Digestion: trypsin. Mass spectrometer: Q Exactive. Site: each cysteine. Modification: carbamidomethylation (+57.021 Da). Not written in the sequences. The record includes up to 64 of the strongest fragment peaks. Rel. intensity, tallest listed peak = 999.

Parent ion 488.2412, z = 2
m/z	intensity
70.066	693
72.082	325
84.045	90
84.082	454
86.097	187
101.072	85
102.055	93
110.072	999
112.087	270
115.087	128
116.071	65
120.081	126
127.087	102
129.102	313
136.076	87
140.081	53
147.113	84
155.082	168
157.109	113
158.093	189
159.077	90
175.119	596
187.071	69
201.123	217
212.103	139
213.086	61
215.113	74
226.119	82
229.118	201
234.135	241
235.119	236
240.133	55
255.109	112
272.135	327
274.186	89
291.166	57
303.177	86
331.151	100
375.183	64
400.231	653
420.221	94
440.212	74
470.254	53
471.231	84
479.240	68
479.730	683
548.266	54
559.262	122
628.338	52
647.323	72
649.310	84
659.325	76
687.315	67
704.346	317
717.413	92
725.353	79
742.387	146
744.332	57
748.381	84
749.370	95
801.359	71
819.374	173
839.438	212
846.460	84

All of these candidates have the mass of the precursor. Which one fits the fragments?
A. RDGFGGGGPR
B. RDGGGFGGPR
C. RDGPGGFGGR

Answer: C

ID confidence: 0.99
Fragment assignments:
| m/z | ion |
|---|---|
| 175.119 | y1 |
| 647.323 | y7 |
| 704.346 | y8 |
| 819.374 | y9 |
| 272.135 | b2 |
| 687.315 | b7 |
| 744.332 | b8 |
| 801.359 | b9 |
| 157.109 | y1-H2O |
| 158.093 | y1-NH3 |
| 215.113 | y2-NH3 |
| 255.109 | b2-NH3 |
| 659.325 | a7 |
| 479.240 | prec-H2O²⁺ |
| 479.730 | prec-NH3²⁺ |
| 212.103 | internal-GPG |
| 70.066 | imm P |
| 112.087 | imm R-NH3 |
| 120.081 | imm F |